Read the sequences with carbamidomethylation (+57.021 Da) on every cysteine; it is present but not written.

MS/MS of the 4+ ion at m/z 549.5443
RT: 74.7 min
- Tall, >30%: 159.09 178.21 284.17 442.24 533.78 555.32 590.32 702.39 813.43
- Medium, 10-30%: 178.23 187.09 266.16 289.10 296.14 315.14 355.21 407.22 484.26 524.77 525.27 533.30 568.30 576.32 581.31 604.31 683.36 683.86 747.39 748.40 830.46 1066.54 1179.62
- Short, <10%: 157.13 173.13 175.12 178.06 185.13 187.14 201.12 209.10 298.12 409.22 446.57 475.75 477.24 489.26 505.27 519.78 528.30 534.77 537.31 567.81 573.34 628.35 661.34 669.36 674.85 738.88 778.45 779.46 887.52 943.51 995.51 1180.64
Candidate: CQLK[GG]HTIALWQFLSAHK
Estimated confidence: secure
Formula: C100H155N29O25S; Calculated mass: 2194.1470 Da; Precursor mass error: +0.5 ppm; Share of listed intensity explained: 73%; Backbone bonds with an ion: 10 of 16; Protein match: E3 ubiquitin-protein ligase RNF213 (RNF213, Q63HN8); Location: 5070-5086; Taxon: Homo sapiens; Precursor neutral mass: 2194.148 Da; Order not fixed by the main ion series: C1-Q2, L3-I7, H16-K17
Interpreted peaks: 159.09 W immonium, 702.39 y6, 555.32 y5, 442.24 y4, 590.32 b9++, 533.78 b8++, 284.17 y2, 813.43 y7-NH3, 581.31 b9-H2O++, 289.10 b2, 1179.62 b9, 266.16 y2-H2O, 683.86 b10++ 13C, 683.36 b10++, 355.21 y3, 1066.54 b8, 830.46 y7, 747.39 b11++, 407.22 y7-NH3++, 315.14 internal WQ, 524.77 b8-H2O++, 525.27 b8-NH3++, 296.14 internal SAH, 537.31 y5-H2O, 409.22 internal LSAH, 995.51 b7, 185.13 internal IA, 201.12 internal LS, 674.85 b10-NH3++, 173.13 internal LS-CO, 157.13 internal IA-CO, 209.10 internal AH

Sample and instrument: Source organism: Homo sapiens. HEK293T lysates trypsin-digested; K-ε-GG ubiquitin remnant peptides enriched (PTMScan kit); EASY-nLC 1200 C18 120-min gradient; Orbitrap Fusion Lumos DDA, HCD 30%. Conditions of this sample: strain: HEK293T; material: cells; genotype: mysterin RZ finger mutant (H4509A) overexpression; extract: K-ε-GG ubiquitin remnant peptide enrichment. Proteins were subjected to digestion with trypsin. MS/MS on Orbitrap Fusion Lumos, fragmentation by HCD.